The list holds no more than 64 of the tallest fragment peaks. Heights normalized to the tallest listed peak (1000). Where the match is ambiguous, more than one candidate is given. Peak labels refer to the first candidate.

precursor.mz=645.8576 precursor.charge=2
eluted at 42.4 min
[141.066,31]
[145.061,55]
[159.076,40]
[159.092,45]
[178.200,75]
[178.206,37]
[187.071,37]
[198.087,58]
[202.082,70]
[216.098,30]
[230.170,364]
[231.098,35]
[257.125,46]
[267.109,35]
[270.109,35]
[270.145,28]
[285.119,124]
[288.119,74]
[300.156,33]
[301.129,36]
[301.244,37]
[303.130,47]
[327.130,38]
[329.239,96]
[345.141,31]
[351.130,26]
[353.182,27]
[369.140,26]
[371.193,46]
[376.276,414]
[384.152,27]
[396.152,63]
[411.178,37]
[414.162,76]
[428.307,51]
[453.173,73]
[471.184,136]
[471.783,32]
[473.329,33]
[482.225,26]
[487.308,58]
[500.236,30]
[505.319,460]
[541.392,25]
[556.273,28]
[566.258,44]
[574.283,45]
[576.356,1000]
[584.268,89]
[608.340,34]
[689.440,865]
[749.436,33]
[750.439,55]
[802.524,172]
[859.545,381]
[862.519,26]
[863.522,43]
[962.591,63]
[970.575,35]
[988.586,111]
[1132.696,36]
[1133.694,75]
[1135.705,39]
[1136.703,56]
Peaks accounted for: [(141.066, "internal GT-H2O"), (145.061, "b2"), (159.076, "internal GT"), (187.071, "internal EG"), (198.087, "internal GGT-H2O"), (202.082, "b3"), (216.098, "internal GGT"), (230.170, "tag ion"), (231.098, "internal TE"), (270.109, "internal GTE-H2O"), (285.119, "b4-H2O"), (288.119, "internal GTE"), (300.156, "internal EGL"), (303.130, "b4"), (345.141, "internal GGTE"), (376.276, "y1"), (414.162, "b5-H2O"), (471.184, "b6-H2O"), (487.308, "y2-H2O"), (505.319, "y2"), (576.356, "y3"), (584.268, "b7-H2O"), (689.440, "y4"), (802.524, "y5"), (859.545, "y6"), (970.575, "y7-H2O"), (988.586, "y7")]
Ranking:
1. SGGTEGLLAEK[+229.1629], 0.99
Elemental formula: C52[13C]4H96N13[15N]O20; Calculated monoisotopic mass: 1289.7030 Da; Intensity explained: 76%; Cleavages seen: 9 of 10; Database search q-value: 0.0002; Species: Mus musculus; Precursor neutral mass: 1289.701 Da

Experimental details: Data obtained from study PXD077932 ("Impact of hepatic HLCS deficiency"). The sample was taken from Mus musculus. Recorded for this sample: run type: fraction series; material: liver; genotype: Hlcs floxed; time: 24 h fasted; tmt mix: eGFP-injected control and iCre-injected Hlcs liver knockout; fraction: 11. The proteins were cleaved with trypsin. Fragment spectra were generated by HCD and measured on Orbitrap Fusion Lumos.